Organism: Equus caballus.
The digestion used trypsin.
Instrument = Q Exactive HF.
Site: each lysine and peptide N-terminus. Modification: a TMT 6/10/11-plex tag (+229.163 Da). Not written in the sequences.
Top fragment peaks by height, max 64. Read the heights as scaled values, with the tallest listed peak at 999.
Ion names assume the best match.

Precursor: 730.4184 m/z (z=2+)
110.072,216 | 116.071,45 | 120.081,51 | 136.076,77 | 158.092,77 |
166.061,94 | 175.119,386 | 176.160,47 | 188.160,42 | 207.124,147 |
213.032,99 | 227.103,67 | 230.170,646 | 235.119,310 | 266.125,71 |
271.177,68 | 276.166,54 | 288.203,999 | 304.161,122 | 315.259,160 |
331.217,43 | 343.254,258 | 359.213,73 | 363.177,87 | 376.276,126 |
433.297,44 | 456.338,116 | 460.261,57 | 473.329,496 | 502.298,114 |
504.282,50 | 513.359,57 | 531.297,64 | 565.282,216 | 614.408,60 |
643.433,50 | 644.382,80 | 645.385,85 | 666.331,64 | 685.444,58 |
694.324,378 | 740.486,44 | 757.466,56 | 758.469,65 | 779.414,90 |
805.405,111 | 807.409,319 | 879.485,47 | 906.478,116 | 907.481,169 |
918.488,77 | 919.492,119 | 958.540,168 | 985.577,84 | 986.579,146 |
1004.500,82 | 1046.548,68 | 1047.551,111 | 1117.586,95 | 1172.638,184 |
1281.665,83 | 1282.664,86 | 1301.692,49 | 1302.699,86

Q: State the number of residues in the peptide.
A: A total of 12 residues.

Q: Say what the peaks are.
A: 175.119 = y1 +R, 288.203 = y2 +L, 502.298 = y4 +VD, 1004.500 = y10, 1117.586 = y11 +L, 343.254 = b1 +L, 456.338 = b2 +L, 513.359 = b3 +G, 614.408 = b4 +T, 685.444 = b5 +A, 958.540 = b8 +GTD, 1172.638 = b10 +VD, 158.092 = y1-NH3, 271.177 = y2-NH3, 315.259 = a1, 230.170 = tag ion

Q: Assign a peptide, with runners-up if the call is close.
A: LLGTAGTDVDLR, probability 99%
Likely also present: GYDELVPHQISVVSEER (3+), giving 304.161 = y2, 565.282 = b3, 694.324 = b4, 805.405 = y7, 807.409 = b5, 906.478 = b6, 918.488 = y8, 1046.548 = y9